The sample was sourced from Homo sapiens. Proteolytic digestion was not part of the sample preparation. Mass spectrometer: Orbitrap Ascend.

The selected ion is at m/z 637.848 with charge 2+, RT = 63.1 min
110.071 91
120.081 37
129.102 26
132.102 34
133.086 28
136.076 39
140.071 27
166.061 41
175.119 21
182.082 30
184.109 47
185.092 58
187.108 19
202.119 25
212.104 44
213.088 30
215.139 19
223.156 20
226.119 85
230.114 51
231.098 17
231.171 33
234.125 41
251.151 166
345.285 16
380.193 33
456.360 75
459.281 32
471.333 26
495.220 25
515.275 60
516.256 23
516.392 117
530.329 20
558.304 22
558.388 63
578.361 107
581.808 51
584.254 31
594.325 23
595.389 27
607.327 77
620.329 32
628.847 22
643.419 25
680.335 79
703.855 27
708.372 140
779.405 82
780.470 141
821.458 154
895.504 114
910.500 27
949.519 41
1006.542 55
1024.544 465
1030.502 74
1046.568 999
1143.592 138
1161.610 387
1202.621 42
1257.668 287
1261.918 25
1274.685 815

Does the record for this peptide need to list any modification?
No.

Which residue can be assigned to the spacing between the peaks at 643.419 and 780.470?
The gap comes to 137.051. The residue that fits is histidine (H), residue mass 137.059.

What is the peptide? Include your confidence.
IHEDHLRELL
Reliability: very high
Other possibilities: nothing close

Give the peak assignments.
110.071 imm H, 132.102 y1, 223.156 a2, 251.151 b2, 380.193 b3, 495.220 b4, 530.329 y4, 628.847 precursor-H2O^2, 643.419 y5, 780.470 y6, 895.504 y7, 1006.542 y8-H2O, 1024.544 y8, 1030.502 b8, 1143.592 b9, 1161.610 y9, 1274.685 precursor

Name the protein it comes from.
Myosin regulatory light polypeptide 9 (MYL9, P24844), residues 118 to 127.

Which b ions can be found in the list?
b2, b3, b4, b8 and b9.

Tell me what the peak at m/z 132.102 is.
m/z 132.102 represents y1, namely the last residue (L), charge 1+.